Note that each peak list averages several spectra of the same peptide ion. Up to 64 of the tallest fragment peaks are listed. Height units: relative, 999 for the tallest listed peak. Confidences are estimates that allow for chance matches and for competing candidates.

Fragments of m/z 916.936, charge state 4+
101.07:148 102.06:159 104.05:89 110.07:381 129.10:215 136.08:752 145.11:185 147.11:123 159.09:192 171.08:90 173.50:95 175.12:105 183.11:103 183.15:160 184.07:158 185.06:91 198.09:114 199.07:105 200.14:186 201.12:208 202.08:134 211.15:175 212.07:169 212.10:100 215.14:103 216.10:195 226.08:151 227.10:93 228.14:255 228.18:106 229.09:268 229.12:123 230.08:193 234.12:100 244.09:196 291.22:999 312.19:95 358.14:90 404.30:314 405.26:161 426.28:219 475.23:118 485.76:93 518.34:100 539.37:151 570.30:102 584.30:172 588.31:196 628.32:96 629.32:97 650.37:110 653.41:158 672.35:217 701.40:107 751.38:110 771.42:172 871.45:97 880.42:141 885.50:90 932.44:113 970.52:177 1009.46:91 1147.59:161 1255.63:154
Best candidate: [iTRAQ4plex]-APIINTYDDINNNSNSTNGNMNEEIC[Carbamidomethyl]AHLK[iTRAQ4plex]
Conf.: fairly confident
PTMs: an iTRAQ 4-plex tag on the N-terminus, carbamidomethylation on C26 and an iTRAQ 4-plex tag on K30
Monoisotopic mass: 3663.7137 Da
Intensity explained: 34%
Residues the ladder does not order: A1-I3, T6-D9, I10-M21, N22-H28
Peak identities: imm(E) at 102.06 | imm(M) at 104.05 | imm(H) at 110.07 | imm(Y) at 136.08 | tag ion at 145.11 | y(1) at 291.22 | y(2) at 404.30 | b(3) at 426.28 | b(4) at 539.37 | y(9)++ at 629.32 | b(5) at 653.41 | b(9) at 1147.59

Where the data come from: organism=Plasmodium falciparum. Precursor fragmentation: HCD.